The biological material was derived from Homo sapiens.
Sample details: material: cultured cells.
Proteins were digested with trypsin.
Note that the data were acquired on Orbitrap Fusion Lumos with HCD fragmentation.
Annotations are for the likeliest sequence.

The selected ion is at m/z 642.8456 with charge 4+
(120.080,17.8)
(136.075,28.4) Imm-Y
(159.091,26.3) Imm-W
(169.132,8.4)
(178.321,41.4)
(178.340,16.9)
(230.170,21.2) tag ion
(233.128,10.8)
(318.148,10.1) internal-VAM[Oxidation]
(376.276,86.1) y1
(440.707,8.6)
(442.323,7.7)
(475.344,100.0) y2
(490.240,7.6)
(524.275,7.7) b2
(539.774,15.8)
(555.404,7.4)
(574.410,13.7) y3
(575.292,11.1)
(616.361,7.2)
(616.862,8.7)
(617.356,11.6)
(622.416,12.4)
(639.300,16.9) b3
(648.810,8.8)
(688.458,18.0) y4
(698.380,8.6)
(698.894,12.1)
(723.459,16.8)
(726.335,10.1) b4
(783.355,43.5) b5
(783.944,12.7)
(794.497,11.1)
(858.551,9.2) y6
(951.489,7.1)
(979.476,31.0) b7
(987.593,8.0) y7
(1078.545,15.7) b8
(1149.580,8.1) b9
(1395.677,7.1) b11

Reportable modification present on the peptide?
Yes, the peptide bears a TMT 6/10/11-plex tag on the N-terminus, deamidation on N3, oxidation on M10 and a TMT 6/10/11-plex tag on K19.

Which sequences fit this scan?
[TMT6plex]-YMN[Deamidated]SGPVVAM[Oxidation]VWEGLNVVK[TMT6plex], very high

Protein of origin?
Putative nucleoside diphosphate kinase (NME2P1, O60361), residues 52 to 70; number of other genes with the same peptide: 1.

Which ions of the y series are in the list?
y1, y2, y3, y4, y6 and y7.

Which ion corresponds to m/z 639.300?
m/z 639.300 is due to b3, that is, the first 3 residues (YMN), charge 1+.